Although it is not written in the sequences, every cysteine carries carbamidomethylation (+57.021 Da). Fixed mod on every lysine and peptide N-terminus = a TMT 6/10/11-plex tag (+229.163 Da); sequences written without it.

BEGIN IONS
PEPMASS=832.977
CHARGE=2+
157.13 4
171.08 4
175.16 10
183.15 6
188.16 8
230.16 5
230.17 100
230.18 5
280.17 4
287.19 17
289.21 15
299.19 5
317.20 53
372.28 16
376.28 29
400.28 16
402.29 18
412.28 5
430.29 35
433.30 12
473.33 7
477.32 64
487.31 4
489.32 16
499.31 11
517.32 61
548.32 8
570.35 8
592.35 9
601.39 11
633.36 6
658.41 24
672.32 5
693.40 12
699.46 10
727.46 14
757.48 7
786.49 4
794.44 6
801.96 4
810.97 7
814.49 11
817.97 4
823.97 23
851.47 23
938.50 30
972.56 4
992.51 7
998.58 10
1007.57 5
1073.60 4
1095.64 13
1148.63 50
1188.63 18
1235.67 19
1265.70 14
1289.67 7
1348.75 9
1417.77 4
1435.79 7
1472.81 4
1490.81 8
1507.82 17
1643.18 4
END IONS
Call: SLSPLSGTTDTK, very high, 99%
Mods: only the fixed ones | Molecular formula: C66[13C]8H127N15[15N]2O25 | Theoretical neutral mass: 1663.9398 Da | Share of listed intensity explained: 69% | Bond coverage: 10 of 11 | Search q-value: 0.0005 | Taxon: Mus musculus | Residues whose order the peaks leave open: P4-L5
Peaks accounted for: whole tag = 230.17, a1 = 289.21, b1 = 317.20, y1 = 376.28, a2 = 402.29, b2-H2O = 412.28, b2 = 430.29, y2 = 477.32, a3 = 489.32, b3-H2O = 499.31, b3 = 517.32, y3 = 592.35, y4 = 693.40, a5 = 699.46, b5 = 727.46, a6 = 786.49, y5 = 794.44, b6 = 814.49, precursor-H2O++ = 823.97, y6 = 851.47, y7 = 938.50, b8 = 972.56, b9 = 1073.60, y9 = 1148.63, b10 = 1188.63, y10 = 1235.67, b11 = 1289.67, y11 = 1348.75

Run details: Organism: Mus musculus. Experimental condition: strain: C57BL/6J; genotype: wild type. Protease used: trypsin. The instrument in this experiment was Orbitrap Fusion Lumos.